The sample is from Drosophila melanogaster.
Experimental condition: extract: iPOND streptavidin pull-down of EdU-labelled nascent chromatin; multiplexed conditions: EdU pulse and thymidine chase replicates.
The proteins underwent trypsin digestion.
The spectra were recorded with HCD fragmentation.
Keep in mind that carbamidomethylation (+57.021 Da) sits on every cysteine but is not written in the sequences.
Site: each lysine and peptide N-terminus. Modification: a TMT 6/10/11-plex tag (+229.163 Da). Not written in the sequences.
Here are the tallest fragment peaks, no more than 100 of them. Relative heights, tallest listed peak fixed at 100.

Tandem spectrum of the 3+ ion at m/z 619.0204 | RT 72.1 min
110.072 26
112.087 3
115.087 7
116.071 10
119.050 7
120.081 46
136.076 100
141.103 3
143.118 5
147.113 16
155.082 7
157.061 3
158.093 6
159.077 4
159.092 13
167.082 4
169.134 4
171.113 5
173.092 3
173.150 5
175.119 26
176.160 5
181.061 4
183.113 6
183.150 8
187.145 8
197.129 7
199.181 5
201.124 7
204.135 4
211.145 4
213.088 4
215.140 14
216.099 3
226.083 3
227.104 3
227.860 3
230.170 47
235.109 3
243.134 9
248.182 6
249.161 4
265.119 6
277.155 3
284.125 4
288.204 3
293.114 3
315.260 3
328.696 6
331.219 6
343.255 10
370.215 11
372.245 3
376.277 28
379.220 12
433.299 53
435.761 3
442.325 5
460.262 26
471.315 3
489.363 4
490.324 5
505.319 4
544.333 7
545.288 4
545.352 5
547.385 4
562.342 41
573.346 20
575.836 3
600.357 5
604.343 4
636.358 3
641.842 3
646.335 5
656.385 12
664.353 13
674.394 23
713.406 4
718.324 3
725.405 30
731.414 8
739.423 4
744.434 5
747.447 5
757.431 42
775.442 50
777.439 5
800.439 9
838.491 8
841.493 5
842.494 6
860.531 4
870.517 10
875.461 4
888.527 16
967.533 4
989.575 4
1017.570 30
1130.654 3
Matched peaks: 136.08 (imm(Y)) | 433.30 (y2+) | 775.44 (b5+) | 230.17 (whole tag) | 757.43 (b5-H2O+) | 562.34 (y3+) | 1017.57 (b7+) | 725.41 (y4+) | 376.28 (y1+) | 460.26 (b2+) | 674.39 (b4+) | 573.35 (b3+) | 888.53 (b6+) | 215.14 (int(IT)) | 656.39 (b4-H2O+) | 870.52 (b6-H2O+) | 243.13 (int(EI)) | 187.15 (int(IT-CO)) | 838.49 (y5+) | 197.13 (int(IT-H2O)) | 544.33 (y3-H2O+) | 331.22 (b1+) | 265.12 (int(YE-CO)) | 747.45 (a5+) | 545.35 (a3+) | 860.53 (a6+) | 989.58 (a7+) | 249.16 (int(LY-CO)) | 967.53 (y6+) | 293.11 (int(YE)) | 1130.65 (b8+) | 277.16 (int(LY))
Leading candidate: TEITTIELYEGK
ID confidence: 99%
PTMs: only the fixed ones
Chemical formula: C78[13C]8H141N15[15N]2O27
Calculated monoisotopic mass: 1854.0392 Da
Mass error: +0.1 ppm
Matched intensity: 58%
Neutral mass: 1854.039 Da
Order not shown by the fragments: none